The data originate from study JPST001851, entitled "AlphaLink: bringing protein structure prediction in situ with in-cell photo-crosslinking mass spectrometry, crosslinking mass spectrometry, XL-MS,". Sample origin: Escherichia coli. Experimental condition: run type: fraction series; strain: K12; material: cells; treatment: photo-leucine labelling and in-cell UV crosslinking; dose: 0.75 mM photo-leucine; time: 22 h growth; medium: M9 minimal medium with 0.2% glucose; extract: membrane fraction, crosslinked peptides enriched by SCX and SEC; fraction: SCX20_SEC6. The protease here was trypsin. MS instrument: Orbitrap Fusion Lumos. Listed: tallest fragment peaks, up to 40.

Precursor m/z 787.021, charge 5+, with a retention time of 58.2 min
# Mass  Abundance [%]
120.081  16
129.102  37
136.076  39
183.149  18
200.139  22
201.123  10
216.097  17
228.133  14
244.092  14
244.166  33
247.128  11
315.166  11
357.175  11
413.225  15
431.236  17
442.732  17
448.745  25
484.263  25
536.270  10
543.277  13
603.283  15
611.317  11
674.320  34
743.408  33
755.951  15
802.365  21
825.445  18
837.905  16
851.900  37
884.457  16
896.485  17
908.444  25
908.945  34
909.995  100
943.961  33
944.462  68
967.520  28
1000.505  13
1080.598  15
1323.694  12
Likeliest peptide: YIM(ox)MHAPTERLDEVIALLPGAERPTILPLAGDQQR [possible, 50%]; else YIMM(ox)HAPTERLDEVIALLPGAERPTILPLAGDQQR [possible, 40%]
Positional isomers that this scan does not fully resolve.
Protein's organism: Escherichia coli; Neutral mass: 3930.069 Da
Fragment matches (first sequence): 136.08 Y immonium, 216.10 int DQ-28, 244.09 int DQ, 357.18 int LAGD, 413.23 y_3-18, 431.24 y_3, 442.73 y_8^2, 603.28 y_5, 674.32 y_6, 802.37 b_13^2, 851.90 b_14^2, 884.46 y_8, 908.44 b_15^2, 908.95 b_15^2+i, 910.00 y_17^2, 943.96 b_16^2, 944.46 b_16^2+i, 1000.51 b_17^2, 1080.60 y_30^3